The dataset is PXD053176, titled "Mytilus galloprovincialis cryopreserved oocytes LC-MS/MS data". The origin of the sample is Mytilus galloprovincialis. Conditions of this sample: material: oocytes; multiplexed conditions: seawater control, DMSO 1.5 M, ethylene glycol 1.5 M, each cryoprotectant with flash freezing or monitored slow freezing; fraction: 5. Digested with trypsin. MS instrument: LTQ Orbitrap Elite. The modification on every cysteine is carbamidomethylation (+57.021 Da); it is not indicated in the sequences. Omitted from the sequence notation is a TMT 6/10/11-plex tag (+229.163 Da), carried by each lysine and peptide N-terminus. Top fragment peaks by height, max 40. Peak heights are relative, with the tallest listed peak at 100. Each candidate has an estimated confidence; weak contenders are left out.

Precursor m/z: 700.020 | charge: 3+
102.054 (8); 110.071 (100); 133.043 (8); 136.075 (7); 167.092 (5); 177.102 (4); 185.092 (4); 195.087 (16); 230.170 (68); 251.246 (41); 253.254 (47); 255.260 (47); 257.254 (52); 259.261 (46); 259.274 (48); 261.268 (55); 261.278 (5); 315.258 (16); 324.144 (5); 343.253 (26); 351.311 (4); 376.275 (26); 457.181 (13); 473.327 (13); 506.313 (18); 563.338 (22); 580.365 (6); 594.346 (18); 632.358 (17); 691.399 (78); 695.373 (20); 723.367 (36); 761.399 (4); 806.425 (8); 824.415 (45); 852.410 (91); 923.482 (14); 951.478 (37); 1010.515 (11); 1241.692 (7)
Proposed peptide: IYGCEVHGFDPSMK
ID confidence: 99%
Formula: C88[13C]8H146N20[15N]2O26S2
Bond coverage: 11 of 13
Species: Mytilus galloprovincialis
Order not shown by the fragments: G8-F9, S12-M13
Annotated peaks: 376.275 y1, 594.346 y3, 691.399 y4, 806.425 y5, 1010.515 y7, 343.253 b1, 506.313 b2, 563.338 b3, 723.367 b4, 852.410 b5, 951.478 b6, 315.258 a1, 695.373 a4, 824.415 a5, 923.482 a6, 167.092 internal HG-CO, 185.092 internal PS, 195.087 internal HG, 457.181 internal HGFD, 102.054 E immonium, 110.071 H immonium, 133.043 C(cam) immonium, 136.075 Y immonium, 230.170 cleaved tag